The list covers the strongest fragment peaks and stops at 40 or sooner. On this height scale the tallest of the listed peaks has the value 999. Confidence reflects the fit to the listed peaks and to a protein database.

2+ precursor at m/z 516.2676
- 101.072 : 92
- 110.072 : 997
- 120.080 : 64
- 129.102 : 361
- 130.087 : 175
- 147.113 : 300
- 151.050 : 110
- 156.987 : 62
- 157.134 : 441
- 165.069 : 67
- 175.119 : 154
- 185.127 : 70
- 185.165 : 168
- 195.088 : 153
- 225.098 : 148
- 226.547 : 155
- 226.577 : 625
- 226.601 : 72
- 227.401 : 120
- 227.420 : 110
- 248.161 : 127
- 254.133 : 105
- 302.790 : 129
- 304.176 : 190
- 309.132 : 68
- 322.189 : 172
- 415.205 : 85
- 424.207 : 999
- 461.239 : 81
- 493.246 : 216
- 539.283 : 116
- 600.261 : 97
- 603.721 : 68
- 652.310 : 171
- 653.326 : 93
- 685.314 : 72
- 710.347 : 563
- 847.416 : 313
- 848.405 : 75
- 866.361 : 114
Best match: AIHGNFSGTK (firm, 99%)
Mods: none
Chemical formula: C45H70N14O14
Theoretical neutral mass: 1030.5196 Da
Mass error: +1.0 ppm
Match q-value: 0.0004
Species: Homo sapiens
Order taken from the database: A1-I2, F6-G8
Marked peaks: immonium H (110.072), immonium F (120.080), y1-H2O (129.102), y1-NH3 (130.087), y1 (147.113), a2 (157.134), b2 (185.127), internal HG (195.088), y2 (248.161), b3-H2O (304.176), internal HGN (309.132), b3 (322.189), y8-H2O^2 (415.205), y8^2 (424.207), y5 (539.283), y6 (653.326), y7 (710.347)

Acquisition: Sample from Homo sapiens. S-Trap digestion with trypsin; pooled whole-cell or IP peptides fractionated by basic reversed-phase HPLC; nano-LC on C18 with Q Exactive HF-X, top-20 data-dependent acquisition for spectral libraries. The digesting enzyme was trypsin. Spectra from Q Exactive HF-X.